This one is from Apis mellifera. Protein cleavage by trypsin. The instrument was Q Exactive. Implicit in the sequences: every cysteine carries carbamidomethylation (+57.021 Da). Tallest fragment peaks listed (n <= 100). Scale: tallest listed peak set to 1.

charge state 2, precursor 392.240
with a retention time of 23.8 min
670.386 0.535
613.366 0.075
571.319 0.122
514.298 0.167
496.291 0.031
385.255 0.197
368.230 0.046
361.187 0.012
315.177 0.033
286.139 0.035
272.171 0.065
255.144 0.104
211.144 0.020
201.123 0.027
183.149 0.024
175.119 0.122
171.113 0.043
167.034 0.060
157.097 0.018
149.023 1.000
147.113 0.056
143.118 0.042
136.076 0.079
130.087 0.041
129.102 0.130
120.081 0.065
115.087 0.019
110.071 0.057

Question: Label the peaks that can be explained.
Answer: y1+ +R at 175.119 | y2+ +P at 272.171 | y3+ +I at 385.255 | y4+ +E at 514.298 | y5+ +V at 613.366 | y6+ +G at 670.386 | b2+ +IG at 171.113 | y2-NH3+ at 255.144 | y3-NH3+ at 368.230 | y4-H2O+ at 496.291 | a2+ at 143.118 | int(GV-CO) at 129.102 | int(GV) at 157.097 | int(IP-CO) at 183.149 | int(IP) at 211.144 | int(GVE) at 286.139

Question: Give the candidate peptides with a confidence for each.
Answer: IGVEIPR
Match confidence: secure

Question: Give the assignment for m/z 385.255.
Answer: At m/z 385.255 the ion is y3+, which denotes the last 3 residues (IPR), charge 1+.

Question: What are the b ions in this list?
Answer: b2.